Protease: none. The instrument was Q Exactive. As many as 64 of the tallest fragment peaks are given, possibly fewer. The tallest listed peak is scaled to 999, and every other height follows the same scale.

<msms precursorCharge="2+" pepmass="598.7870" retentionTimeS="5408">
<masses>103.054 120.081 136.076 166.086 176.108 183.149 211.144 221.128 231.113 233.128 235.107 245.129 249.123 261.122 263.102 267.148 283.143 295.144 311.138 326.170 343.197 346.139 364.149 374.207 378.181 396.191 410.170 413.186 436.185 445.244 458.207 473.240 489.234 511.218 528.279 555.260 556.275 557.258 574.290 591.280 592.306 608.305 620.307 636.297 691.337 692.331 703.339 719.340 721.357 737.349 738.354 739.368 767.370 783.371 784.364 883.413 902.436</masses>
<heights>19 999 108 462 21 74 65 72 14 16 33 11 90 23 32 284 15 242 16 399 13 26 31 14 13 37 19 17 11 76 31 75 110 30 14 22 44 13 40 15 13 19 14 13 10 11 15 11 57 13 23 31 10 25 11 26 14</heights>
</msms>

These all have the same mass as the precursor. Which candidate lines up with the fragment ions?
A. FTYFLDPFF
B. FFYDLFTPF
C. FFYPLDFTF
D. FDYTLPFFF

FFYPLDFTF, listed as C.

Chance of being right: 99%
Peak identities: 120.08 F immonium; 136.08 Y immonium; 166.09 y1; 183.15 int(PL-CO); 211.14 int(PL); 233.13 int(YP-CO); 235.11 int(DF-CO); 249.12 y2-H2O; 261.12 int(YP); 263.10 int(DF); 267.15 a2; 283.14 int(FY-CO); 295.14 b2; 311.14 int(FY); 326.17 int(PLD); 346.14 int(DFT-H2O); 364.15 int(DFT); 374.21 int(YPL); 396.19 y3-H2O; 458.21 b3; 473.24 int(PLDF); 489.23 int(YPLD); 511.22 y4-H2O; 555.26 b4; 574.29 int(PLDFT); 721.36 y6-H2O; 739.37 y6; 783.37 b6; 902.44 y7